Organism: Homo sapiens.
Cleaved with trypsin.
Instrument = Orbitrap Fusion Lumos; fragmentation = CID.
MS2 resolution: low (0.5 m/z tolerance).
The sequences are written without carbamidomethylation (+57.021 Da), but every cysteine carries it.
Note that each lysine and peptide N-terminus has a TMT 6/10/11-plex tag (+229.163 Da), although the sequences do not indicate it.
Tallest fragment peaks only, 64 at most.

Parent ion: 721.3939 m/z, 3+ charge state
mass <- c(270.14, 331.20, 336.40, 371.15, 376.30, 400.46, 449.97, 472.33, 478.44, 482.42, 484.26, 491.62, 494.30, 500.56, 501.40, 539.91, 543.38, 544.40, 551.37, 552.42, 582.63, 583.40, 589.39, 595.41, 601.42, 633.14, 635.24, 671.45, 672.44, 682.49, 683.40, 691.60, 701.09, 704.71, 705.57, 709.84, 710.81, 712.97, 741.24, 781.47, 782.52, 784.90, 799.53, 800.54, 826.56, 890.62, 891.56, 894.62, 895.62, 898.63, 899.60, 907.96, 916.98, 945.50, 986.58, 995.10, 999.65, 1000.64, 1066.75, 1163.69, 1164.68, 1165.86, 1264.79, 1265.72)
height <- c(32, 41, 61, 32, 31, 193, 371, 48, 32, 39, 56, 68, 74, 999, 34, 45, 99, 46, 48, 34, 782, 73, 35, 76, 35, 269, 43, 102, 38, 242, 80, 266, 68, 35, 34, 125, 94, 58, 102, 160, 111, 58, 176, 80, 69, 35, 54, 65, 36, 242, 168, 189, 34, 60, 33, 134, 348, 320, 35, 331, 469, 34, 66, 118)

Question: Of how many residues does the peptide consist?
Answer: Residues: 18.

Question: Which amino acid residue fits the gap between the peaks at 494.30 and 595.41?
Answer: Gap: 101.11 | Match: threonine (T) | Residue mass: 101.05

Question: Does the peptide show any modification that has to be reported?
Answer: No modification to report.

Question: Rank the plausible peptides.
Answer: ELAQQVTPGDIVSTYGVR
Confidence: 0.99

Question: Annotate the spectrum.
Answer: y4 (494.30), y5 (595.41), y7 (781.47), y8 (894.62), y10 (1066.75), y11 (1163.69), y11^2+ (582.63), y12 (1264.79), y12^2+ (633.14), b2 (472.33), b3 (543.38), b4 (671.45), b5 (799.53), b5^2+ (400.46), b6 (898.63), b6^2+ (449.97), b7 (999.65), b7^2+ (500.56), b11^2+ (691.60), b12^2+ (741.24), y6 or y13^2+ (682.49), b3 isotope (544.40), b4 isotope (672.44), b5 isotope (800.54), y8 isotope (895.62), b6 isotope (899.60)